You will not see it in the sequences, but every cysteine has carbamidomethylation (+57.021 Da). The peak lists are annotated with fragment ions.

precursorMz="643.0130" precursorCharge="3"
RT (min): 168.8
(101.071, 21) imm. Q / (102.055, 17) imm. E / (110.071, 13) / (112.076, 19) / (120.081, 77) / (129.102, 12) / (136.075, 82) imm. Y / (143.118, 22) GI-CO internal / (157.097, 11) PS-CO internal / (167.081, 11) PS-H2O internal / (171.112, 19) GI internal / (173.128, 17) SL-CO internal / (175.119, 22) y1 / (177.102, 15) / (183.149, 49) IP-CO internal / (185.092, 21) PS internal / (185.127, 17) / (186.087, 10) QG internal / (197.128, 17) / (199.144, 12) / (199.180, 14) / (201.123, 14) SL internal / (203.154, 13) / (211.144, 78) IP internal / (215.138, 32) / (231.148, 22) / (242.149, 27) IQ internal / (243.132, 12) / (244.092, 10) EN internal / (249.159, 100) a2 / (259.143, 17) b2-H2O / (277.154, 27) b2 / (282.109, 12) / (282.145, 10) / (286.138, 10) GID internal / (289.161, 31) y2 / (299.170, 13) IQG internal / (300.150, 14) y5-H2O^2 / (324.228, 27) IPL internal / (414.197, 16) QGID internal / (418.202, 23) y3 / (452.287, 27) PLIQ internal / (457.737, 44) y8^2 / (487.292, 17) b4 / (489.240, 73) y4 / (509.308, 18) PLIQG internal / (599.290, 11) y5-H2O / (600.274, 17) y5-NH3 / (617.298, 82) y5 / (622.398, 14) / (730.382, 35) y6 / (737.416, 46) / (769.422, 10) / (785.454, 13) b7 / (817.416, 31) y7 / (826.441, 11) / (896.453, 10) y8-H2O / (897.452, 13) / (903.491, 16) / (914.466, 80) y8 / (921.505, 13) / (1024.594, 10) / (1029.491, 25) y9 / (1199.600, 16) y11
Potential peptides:
- YIPLIQGIDPSLQAENR (prob. 99%)
Mods: none | Chemical formula: C86H139N23O27 | Monoisotopic mass: 1926.0211 Da | Precursor mass error: -2.0 ppm | Neutral mass: 1926.017 Da

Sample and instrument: The sample derives from Homo sapiens. The study characterizes the proteome of organ-confined prostate tumors and adjacent non-malignant prostate tissue from formalin-fixed paraffin-embedded radical prostatectomy specimens. Each sample was spiked with a Super-SILAC reference and fractionated before LC-MS/MS; this part holds a subset of the tumor and non-malignant samples. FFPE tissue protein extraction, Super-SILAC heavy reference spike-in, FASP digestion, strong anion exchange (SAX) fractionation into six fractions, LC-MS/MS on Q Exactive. The sample: material: prostate tissue (FFPE radical prostatectomy); extract: whole cell protein extract, SAX fractionated; method: Super-SILAC spike-in reference, Q Exactive. Proteins were cut into peptides with trypsin. Fragment ions were generated by HCD.